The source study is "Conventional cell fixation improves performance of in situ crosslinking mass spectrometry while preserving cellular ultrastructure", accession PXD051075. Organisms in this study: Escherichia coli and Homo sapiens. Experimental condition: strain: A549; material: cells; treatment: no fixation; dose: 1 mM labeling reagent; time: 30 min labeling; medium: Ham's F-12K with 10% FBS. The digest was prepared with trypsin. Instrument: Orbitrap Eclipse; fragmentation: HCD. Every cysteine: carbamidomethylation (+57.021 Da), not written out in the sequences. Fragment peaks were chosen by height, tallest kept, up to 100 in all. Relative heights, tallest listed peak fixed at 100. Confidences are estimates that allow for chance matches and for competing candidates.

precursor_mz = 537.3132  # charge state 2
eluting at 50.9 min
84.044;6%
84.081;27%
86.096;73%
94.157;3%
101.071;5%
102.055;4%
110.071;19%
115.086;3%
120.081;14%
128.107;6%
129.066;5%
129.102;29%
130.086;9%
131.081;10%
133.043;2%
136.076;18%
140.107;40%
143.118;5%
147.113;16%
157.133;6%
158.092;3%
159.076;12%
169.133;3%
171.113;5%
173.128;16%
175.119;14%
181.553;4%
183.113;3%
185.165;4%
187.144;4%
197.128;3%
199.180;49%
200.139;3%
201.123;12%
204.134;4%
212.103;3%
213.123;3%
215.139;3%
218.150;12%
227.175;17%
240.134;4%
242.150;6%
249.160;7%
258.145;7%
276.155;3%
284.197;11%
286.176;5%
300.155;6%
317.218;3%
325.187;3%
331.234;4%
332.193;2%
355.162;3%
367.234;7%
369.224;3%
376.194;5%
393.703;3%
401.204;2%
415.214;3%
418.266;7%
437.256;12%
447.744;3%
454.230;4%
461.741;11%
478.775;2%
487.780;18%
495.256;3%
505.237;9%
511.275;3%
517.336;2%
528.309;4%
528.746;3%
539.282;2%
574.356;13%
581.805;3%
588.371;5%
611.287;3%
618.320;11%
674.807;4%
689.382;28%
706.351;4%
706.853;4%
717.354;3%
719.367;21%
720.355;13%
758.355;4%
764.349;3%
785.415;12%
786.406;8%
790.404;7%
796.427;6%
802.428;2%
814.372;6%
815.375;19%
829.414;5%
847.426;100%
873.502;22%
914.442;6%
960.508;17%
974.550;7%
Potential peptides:
#1 VTK(+56.03)DGVTVAK [strong, 90%]
Modified residues: propionylation on K3
Molecular formula: C47H84N12O16
Precursor mass error: -0.9 ppm
Share of listed intensity explained: 26%
Bonds covered: 9 of 9
From protein: 60 kDa heat shock protein, mitochondrial (HSPD1, P10809)
Species: Homo sapiens
Observed mass: 1072.612 Da
Order taken from the database: none
Identified fragments: 147.113 y1, 218.150 y2, 317.218 y3, 418.266 y4, 517.336 y5, 574.356 y6, 689.382 y7, 873.502 y8, 437.256 y8(2+), 974.550 y9, 487.780 y9(2+), 201.123 b2, 129.102 y1-H2O, 130.086 y1-NH3, 200.139 y2-H2O, 478.775 y9-H2O(2+), 183.113 b2-H2O, 367.234 b3-H2O, 539.282 b5-H2O, 173.128 a2, 528.309 prec-H2O(2+), 84.081 Imm-K-NH3